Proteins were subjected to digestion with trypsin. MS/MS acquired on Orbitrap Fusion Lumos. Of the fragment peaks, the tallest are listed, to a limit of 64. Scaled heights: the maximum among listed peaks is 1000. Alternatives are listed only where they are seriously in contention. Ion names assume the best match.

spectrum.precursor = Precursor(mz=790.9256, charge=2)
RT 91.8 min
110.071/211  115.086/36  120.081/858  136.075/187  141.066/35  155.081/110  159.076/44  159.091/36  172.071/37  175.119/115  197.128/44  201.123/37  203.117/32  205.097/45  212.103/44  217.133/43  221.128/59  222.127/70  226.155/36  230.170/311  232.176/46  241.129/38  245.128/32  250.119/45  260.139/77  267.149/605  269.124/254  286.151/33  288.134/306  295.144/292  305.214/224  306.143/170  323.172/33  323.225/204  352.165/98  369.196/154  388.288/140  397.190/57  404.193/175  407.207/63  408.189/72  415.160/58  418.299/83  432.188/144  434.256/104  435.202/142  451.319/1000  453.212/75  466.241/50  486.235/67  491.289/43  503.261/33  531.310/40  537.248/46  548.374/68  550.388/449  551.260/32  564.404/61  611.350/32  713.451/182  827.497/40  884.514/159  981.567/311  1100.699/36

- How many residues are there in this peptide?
  11 residues in total.

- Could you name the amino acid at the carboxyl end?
  It is lysine (K).

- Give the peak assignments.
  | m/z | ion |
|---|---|
| 120.081 | Imm-F |
| 136.075 | Imm-Y |
| 141.066 | int. GT-H2O |
| 155.081 | int. PG |
| 159.076 | int. GT |
| 172.071 | int. GN |
| 205.097 | int. FG |
| 217.133 | int. FP-CO |
| 245.128 | int. FP |
| 267.149 | a2 |
| 269.124 | int. PGN |
| 288.134 | int. FGT-H2O |
| 295.144 | b2 |
| 305.214 | intact tag |
| 306.143 | int. FGT |
| 352.165 | b3 |
| 432.188 | int. PGNY |
| 435.202 | b4-H2O |
| 451.319 | y1 |
| 453.212 | b4 |
| 491.289 | y6(2+) |
| 550.388 | y2 |
| 713.451 | y3 |
| 827.497 | y4 |
| 884.514 | y5 |
| 981.567 | y6 |

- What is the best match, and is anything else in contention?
  1. FFGTFPGNYVK(tmtpro) | near certain